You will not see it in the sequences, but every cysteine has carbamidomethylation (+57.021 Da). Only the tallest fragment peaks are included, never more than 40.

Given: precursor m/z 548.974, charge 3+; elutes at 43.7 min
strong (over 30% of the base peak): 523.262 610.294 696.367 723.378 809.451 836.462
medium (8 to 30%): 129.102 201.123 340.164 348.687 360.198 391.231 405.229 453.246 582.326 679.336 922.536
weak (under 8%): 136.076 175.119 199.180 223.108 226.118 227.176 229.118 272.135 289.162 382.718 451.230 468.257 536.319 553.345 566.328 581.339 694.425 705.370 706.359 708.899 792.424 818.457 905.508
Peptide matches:
1. DLKPQNILLSYANR (confidence 99%)
Modifications: none
Molecular formula: C73H121N21O22
Calculated monoisotopic mass: 1643.8995 Da
Matched intensity: 89%
Measured neutral mass: 1643.900 Da
Stretches of unproven order: D1-L2, K3-Q5
Annotation:
- y1 +R, 175.119
- y2 +N, 289.162
- y3 +A, 360.198
- y4 +Y, 523.262
- y5 +S, 610.294
- y6 +L, 723.378
- y7 +L, 836.462
- y12^2, 708.899
- b2 +DL, 229.118
- b5 +KPQ, 582.326
- b6 +N, 696.367
- b6^2, 348.687
- b7 +I, 809.451
- b7^2, 405.229
- b8 +L, 922.536
- y2-NH3, 272.135
- y6-H2O, 705.370
- y7-H2O, 818.457
- b6-NH3, 679.336
- b7-NH3, 792.424
- b8-NH3, 905.508
- a2, 201.123
- internal IL-CO, 199.180
- internal PQ, 226.118
- internal IL, 227.176
- internal PQN, 340.164
- internal PQNI, 453.246
- internal KPQN, 468.257
- internal PQNIL, 566.328
- Y immonium, 136.076

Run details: Sample conditions: run type: standard. Precursor fragmentation: HCD. These are synthetic peptides, not a digest.